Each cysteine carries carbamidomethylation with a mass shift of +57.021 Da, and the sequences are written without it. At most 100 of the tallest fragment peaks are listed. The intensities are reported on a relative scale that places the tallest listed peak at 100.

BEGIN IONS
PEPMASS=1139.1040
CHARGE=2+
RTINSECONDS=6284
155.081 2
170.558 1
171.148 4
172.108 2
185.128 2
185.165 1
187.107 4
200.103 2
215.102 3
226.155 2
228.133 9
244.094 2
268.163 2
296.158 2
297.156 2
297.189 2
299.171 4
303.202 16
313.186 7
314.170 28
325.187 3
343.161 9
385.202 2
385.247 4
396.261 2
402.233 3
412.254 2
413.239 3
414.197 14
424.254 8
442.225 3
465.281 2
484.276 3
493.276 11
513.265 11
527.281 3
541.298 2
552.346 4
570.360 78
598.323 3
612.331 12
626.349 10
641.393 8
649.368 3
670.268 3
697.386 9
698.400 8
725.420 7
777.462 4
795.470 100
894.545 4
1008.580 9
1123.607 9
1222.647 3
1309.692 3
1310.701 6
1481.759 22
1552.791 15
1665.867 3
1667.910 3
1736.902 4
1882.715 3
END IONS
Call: VVDVQALAGDSVDNVPGAPGIGVK
P(correct): 0.99
Molecular formula: C99H165N27O34
Bond coverage: 14 of 23
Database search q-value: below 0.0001
Species: Ruegeria pomeroyi
Fragment matches:
303.20: y3
570.36: y6
641.39: y7
795.47: y9
894.55: y10
1008.58: y11
1123.61: y12
1309.69: y14
1481.76: y16
1552.79: y17
1665.87: y18
1736.90: y19
314.17: b3
413.24: b4
541.30: b5
612.33: b6
725.42: b7
296.16: b3-18
171.15: a2
155.08: internal-PG
172.11: internal-QA-28
185.13: internal-AL
187.11: internal-SV
200.10: internal-QA
215.10: internal-VD
228.13: internal-VQ
244.09: internal-AGD
268.16: internal-PGI
299.17: internal-VQA
313.19: internal-QAL
325.19: internal-VPGA
343.16: internal-DVQ
412.25: internal-VQAL
414.20: internal-DVQA
424.25: internal-PGIGV
442.23: internal-VDVQ
493.28: internal-PGAPGI

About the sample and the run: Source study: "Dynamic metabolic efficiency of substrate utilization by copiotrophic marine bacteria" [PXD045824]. Species in the dataset: Alteromonas macleodii and Ruegeria pomeroyi DSS-3. Sample conditions: strain: DSS-3; material: cells; medium: acetate. enzyme=trypsin. The data come from Orbitrap Fusion.